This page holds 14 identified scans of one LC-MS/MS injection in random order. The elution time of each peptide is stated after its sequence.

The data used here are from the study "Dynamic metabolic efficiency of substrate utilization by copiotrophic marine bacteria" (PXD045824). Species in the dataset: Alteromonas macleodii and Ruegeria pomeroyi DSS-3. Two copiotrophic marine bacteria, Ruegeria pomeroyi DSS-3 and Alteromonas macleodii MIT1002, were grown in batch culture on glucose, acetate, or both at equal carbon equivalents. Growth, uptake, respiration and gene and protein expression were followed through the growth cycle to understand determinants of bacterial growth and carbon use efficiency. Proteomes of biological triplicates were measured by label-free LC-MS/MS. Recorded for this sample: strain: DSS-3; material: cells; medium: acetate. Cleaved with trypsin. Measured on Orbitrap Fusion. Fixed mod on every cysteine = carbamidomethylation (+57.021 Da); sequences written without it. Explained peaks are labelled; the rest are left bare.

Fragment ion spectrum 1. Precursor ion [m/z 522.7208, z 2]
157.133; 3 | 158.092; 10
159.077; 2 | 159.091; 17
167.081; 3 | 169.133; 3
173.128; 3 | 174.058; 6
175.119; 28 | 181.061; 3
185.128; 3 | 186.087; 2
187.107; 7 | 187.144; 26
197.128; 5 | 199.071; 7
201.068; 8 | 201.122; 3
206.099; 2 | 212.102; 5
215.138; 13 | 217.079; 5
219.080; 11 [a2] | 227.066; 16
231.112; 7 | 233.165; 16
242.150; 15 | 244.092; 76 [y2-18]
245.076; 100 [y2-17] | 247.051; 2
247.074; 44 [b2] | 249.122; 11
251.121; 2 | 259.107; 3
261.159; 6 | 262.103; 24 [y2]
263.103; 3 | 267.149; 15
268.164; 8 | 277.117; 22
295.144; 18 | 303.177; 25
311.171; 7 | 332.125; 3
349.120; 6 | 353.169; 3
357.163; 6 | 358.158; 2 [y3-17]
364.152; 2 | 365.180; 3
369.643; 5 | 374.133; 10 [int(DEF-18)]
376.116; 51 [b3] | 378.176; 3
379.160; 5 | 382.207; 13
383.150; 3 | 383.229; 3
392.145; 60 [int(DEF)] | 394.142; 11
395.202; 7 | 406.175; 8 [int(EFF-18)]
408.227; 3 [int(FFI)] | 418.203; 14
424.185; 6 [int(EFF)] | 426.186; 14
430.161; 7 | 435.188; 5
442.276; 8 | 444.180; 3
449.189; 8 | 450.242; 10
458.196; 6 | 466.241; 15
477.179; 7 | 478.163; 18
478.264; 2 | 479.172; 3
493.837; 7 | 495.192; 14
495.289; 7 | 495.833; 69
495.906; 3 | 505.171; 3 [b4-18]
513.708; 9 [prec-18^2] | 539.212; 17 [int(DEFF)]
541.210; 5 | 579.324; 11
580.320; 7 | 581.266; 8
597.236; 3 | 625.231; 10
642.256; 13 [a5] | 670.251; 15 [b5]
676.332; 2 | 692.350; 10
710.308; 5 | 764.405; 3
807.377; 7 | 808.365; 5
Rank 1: MDEFFIQD
Conf.: probable
Also possible: n/a
Probably co-isolated: NPVAIVFDEYDAGR, 3+, precursor 522.59. Ions: y1 175.119, b2 212.102, y3 303.177, b3 311.171, b4 382.207, y4 418.203, b5 495.289, y5 581.266, y6 710.308
Eluted at 106.6 min

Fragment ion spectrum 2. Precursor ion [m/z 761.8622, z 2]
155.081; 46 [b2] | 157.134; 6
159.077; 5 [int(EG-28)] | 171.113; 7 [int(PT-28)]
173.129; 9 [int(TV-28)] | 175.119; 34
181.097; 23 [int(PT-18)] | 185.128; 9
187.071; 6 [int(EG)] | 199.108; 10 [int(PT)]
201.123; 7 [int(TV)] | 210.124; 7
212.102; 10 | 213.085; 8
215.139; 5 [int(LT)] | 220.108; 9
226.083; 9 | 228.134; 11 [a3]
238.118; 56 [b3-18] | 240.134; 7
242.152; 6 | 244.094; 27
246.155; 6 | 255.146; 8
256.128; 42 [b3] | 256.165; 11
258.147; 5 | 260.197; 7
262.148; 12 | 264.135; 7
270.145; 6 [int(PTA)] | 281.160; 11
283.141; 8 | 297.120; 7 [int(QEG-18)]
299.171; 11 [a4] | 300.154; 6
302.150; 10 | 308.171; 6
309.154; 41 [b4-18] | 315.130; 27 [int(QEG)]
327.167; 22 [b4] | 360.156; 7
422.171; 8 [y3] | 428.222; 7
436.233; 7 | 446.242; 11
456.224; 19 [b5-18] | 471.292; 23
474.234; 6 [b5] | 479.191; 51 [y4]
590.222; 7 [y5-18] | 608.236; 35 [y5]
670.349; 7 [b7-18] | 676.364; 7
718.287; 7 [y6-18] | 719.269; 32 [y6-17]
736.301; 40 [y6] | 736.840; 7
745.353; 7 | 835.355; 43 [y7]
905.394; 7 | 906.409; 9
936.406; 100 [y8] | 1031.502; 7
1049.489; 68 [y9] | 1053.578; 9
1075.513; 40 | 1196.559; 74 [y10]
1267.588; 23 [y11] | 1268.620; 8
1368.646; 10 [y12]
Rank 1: GPTAFLTVQEGCDK
Conf.: secure
Also possible: n/a
Eluted at 81.7 min

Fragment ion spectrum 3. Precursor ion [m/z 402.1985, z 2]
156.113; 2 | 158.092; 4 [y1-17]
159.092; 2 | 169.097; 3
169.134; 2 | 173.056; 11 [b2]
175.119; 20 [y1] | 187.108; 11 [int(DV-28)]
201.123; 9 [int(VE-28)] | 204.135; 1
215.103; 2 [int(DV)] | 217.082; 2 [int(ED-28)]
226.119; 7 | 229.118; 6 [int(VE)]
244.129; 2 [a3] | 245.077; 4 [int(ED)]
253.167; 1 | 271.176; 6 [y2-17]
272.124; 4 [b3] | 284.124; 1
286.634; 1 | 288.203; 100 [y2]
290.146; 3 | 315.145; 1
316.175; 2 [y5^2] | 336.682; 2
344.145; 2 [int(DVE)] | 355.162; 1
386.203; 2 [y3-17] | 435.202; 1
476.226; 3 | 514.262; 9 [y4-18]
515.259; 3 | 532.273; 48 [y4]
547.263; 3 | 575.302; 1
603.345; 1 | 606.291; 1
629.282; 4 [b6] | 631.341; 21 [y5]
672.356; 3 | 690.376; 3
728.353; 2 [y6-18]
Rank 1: GDVEDLR
Conf.: probable
Also possible: n/a
Eluted at 44.5 min

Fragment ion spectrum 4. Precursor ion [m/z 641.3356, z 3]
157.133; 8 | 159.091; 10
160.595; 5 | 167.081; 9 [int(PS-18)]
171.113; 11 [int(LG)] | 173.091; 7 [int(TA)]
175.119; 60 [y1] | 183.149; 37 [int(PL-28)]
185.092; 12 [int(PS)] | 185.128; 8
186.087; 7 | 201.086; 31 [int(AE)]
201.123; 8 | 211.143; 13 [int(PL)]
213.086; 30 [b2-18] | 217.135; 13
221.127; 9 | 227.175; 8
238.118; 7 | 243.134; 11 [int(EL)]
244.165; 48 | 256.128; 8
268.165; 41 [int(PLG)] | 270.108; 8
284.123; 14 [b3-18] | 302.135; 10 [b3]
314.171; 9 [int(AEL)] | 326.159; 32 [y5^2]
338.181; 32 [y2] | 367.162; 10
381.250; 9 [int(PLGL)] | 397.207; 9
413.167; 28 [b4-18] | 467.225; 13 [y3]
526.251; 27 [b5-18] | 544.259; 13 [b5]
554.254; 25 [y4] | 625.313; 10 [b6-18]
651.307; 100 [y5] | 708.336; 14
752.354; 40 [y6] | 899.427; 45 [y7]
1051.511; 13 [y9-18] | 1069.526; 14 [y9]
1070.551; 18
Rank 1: ETAELVPLGLFTPSEYR
Conf.: secure
Also possible: n/a
Eluted at 129.3 min

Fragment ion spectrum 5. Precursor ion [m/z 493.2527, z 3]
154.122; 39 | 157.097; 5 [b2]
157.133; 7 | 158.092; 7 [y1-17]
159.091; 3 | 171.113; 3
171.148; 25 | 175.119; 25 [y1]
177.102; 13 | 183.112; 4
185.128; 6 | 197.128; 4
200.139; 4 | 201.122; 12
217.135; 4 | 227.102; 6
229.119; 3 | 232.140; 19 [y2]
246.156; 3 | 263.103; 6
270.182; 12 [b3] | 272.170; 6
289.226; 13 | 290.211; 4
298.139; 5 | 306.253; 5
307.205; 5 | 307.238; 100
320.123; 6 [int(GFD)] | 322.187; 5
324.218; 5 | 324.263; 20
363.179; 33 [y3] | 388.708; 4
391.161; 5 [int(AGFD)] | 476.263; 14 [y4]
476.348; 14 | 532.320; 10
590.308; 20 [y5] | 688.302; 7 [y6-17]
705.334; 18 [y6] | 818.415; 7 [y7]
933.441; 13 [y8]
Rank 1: GVIAGFDLDNLMGR
Conf.: secure
Also possible: n/a
Eluted at 124.0 min

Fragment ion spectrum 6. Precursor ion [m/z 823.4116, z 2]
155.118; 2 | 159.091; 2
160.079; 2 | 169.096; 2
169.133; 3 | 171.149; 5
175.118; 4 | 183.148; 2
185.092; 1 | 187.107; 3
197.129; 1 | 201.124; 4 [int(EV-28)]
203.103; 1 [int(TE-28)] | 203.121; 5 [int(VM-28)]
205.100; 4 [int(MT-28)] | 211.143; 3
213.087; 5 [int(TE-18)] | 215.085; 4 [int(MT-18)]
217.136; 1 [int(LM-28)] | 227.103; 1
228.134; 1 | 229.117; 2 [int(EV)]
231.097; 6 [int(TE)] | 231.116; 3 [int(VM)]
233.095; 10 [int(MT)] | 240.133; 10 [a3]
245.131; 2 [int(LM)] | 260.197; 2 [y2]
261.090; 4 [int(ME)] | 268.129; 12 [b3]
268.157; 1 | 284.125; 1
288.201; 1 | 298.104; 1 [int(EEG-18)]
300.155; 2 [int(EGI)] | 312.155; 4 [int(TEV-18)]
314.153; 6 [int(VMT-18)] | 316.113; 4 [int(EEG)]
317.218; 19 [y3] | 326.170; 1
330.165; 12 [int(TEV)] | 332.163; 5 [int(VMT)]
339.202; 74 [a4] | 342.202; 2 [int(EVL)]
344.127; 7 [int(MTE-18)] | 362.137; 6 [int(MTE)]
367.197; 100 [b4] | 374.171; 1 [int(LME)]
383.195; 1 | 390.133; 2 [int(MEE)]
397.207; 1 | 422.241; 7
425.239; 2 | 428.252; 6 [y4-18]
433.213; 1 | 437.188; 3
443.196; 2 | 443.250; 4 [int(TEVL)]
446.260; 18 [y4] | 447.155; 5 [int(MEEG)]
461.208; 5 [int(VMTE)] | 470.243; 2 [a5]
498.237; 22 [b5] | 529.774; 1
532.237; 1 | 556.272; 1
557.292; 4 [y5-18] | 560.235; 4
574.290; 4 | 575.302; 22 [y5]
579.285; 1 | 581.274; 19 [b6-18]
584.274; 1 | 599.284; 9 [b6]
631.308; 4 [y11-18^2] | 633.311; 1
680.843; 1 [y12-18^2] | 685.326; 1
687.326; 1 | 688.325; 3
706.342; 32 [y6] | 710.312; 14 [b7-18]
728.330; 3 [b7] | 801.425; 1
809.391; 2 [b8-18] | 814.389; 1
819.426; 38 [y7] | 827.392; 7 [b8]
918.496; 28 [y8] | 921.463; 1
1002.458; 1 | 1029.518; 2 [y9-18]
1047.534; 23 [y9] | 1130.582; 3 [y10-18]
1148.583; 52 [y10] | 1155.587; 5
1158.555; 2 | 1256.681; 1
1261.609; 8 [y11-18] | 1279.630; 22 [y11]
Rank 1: (-17.03)-QGVVMTEVLMEEGIK
Conf.: secure
Also possible: n/a
Eluted at 130.2 min

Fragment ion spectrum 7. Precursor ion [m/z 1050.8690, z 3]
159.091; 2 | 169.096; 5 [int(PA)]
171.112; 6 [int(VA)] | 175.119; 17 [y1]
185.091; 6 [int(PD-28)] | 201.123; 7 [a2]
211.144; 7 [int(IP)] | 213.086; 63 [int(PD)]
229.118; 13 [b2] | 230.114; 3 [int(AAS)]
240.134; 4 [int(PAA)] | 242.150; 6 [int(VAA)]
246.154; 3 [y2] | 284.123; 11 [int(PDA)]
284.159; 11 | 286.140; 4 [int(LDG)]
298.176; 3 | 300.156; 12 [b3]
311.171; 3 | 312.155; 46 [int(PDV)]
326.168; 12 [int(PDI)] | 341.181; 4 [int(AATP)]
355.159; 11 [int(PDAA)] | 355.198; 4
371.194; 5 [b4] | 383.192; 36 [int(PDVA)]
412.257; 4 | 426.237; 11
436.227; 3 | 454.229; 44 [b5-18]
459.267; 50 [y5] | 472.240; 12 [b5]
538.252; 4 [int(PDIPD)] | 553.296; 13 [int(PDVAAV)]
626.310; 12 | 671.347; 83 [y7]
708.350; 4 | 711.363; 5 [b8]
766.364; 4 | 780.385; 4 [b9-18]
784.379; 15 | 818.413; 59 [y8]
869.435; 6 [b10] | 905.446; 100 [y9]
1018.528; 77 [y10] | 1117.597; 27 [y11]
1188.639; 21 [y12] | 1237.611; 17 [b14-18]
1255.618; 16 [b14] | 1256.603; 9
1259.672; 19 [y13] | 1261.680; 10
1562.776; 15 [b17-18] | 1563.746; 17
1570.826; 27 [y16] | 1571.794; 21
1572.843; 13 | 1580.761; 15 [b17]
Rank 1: VEAATPAASALDGTPDIPDVAAVLSFPDAAAAR
Conf.: secure
Also possible: n/a
Eluted at 136.2 min

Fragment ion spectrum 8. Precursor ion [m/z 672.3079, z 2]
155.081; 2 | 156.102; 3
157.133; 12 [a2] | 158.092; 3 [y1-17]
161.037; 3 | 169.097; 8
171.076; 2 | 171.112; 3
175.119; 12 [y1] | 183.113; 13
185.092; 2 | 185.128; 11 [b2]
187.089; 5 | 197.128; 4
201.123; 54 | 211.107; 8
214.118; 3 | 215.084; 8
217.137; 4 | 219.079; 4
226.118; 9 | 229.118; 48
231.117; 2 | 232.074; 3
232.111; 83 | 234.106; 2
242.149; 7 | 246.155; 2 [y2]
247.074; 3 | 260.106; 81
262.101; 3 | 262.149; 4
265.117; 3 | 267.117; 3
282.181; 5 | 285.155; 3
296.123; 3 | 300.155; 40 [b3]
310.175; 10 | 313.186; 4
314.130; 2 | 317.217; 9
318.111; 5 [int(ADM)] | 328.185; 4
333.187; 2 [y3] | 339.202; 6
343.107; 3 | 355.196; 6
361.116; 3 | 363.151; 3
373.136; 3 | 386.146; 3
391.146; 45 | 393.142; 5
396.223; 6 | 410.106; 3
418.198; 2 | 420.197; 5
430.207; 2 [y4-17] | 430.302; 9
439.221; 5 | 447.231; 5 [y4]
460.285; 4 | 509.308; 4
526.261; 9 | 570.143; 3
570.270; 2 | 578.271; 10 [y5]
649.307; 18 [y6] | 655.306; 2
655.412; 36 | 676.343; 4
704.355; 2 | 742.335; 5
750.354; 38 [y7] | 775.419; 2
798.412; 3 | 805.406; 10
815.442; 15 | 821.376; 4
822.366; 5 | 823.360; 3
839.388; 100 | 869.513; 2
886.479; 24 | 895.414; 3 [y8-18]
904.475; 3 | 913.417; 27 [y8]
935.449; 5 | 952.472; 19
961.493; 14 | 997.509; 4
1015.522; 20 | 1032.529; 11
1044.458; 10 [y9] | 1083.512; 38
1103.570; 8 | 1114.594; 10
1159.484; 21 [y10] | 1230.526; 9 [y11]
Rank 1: IADMYTAMNSAR
Conf.: secure
Also possible: n/a
Probably co-isolated: EVVEACPQLGIK, 2+, precursor 671.85. Ions: b2 229.118, y3 317.217, b3 328.185, y4 430.302, y6 655.412, y7 815.442, y8 886.479, y9 1015.522, b10 1083.512, y10 1114.594
Eluted at 75.5 min

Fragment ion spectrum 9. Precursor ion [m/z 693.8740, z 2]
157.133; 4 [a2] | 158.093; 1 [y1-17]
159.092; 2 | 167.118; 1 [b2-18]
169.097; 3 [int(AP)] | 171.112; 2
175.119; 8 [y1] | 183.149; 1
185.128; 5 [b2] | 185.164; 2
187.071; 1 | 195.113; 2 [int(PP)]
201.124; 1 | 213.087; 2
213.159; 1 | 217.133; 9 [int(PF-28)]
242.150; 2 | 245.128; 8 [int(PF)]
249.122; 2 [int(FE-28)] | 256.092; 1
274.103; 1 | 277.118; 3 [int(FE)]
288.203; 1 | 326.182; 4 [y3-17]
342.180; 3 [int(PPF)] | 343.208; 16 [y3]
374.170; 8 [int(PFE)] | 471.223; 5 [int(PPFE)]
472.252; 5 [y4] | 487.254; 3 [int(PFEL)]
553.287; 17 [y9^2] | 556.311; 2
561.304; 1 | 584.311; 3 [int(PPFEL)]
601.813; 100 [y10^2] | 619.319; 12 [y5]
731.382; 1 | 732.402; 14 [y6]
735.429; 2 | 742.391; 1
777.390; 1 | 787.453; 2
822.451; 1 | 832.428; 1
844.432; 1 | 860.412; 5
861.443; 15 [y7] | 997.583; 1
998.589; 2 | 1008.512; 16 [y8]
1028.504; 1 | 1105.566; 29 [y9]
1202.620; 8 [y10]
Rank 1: IAPPFELFEPAR
Conf.: secure
Also possible: n/a
Eluted at 119.7 min

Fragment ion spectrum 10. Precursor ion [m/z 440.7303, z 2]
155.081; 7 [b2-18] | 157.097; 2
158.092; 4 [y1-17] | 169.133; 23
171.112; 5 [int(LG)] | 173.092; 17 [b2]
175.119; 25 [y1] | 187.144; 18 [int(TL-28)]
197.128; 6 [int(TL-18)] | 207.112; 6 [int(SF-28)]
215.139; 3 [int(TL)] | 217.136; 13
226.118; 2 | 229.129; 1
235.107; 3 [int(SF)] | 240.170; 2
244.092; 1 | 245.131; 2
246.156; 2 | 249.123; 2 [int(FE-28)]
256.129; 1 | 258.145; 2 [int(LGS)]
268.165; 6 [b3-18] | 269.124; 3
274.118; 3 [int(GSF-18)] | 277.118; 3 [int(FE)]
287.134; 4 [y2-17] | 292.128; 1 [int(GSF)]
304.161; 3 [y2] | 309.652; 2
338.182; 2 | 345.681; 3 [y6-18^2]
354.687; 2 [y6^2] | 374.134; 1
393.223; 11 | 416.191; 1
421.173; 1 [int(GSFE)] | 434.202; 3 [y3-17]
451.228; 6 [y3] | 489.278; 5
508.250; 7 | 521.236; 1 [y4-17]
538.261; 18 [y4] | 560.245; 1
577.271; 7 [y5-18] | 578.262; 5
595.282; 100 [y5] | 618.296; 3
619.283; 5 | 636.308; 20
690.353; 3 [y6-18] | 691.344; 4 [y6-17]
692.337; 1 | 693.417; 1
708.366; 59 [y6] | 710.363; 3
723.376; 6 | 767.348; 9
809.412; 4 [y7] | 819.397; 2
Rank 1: ATLGSFER
Conf.: secure
Also possible: n/a
Eluted at 60.9 min

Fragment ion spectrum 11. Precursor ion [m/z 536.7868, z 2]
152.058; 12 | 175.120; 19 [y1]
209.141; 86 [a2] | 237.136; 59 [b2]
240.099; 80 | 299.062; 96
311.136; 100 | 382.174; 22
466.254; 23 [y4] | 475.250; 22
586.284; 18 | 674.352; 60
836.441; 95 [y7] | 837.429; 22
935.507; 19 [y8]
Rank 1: HVEQLPGHR
Conf.: secure
Also possible: n/a
Eluted at 31.3 min

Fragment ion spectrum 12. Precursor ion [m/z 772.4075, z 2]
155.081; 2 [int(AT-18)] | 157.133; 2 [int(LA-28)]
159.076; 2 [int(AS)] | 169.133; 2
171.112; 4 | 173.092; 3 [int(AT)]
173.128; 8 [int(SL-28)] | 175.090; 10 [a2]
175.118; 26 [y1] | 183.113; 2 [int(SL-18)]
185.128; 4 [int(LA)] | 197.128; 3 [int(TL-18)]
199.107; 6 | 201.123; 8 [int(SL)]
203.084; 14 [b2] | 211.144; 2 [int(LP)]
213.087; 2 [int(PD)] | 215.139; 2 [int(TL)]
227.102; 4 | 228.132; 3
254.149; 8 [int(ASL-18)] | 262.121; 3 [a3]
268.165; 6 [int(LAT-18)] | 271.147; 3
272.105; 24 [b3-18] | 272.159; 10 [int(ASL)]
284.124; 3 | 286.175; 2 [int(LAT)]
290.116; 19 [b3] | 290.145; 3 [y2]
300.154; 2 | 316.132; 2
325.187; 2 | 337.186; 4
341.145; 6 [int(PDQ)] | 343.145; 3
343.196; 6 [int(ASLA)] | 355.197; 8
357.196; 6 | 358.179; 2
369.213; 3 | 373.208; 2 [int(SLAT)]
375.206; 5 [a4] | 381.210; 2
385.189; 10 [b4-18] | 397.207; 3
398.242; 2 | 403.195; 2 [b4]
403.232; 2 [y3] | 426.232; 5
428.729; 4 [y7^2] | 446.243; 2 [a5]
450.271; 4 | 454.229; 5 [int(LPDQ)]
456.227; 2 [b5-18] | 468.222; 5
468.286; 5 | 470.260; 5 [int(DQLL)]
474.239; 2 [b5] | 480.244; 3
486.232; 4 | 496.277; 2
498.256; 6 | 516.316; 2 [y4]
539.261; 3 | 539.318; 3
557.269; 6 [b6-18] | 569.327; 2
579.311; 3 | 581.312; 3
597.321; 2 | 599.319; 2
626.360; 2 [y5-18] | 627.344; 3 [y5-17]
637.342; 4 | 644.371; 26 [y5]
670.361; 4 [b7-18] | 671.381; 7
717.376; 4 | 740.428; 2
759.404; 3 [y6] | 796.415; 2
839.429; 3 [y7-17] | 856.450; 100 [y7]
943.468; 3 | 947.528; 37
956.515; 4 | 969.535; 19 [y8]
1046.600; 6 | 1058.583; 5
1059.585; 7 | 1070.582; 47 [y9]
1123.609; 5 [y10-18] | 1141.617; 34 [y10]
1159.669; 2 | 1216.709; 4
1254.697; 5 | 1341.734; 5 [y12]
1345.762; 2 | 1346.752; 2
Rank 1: MASLATLPDQLLDR
Conf.: secure
Also possible: n/a
Eluted at 117.7 min

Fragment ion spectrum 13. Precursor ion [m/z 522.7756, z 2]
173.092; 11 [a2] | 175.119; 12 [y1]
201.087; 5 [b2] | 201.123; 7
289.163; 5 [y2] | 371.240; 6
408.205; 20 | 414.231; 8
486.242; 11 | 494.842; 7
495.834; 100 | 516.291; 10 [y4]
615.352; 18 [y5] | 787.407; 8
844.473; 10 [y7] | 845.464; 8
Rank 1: AEQTVQVNR
Conf.: secure
Also possible: n/a
Eluted at 34.7 min

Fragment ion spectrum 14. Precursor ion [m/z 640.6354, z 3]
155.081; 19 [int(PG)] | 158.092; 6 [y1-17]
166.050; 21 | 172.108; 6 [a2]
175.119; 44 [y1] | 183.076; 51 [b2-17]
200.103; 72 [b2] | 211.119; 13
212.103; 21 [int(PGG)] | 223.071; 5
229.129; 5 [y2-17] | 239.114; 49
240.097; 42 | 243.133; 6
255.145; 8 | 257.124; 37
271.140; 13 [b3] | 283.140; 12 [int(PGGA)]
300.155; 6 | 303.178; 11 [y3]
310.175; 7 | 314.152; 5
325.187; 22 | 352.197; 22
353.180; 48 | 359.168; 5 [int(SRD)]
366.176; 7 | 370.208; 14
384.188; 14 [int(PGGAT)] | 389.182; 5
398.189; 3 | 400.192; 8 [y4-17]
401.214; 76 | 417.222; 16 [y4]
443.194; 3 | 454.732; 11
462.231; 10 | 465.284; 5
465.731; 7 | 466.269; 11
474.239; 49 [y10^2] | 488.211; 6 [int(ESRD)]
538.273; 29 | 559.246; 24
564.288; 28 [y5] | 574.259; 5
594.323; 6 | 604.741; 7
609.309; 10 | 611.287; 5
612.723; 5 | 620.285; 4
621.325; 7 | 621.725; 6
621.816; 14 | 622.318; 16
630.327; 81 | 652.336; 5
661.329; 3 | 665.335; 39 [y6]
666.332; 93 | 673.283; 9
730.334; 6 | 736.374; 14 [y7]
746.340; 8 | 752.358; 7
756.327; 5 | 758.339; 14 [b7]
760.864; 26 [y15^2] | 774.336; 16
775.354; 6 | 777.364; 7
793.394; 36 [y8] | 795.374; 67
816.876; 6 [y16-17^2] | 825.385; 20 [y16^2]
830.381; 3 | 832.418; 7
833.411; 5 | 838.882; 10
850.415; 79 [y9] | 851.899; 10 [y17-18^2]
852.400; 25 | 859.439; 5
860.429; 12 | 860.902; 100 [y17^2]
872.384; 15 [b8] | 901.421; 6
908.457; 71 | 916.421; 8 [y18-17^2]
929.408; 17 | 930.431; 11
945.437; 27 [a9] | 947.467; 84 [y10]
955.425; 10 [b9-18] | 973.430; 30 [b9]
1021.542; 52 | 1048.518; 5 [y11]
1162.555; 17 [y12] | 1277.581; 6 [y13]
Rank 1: AQAESRDNTPGGATFNGAR
Conf.: secure
Also possible: n/a
Probably co-isolated: QQILEGAHPER, 2+, precursor 639.33. Ions: b2 257.124, b3 370.208, y3 401.214, y4 538.273, y5 609.309, y6 666.332, y7 795.374, y8 908.457, y9 1021.542
Eluted at 45.6 min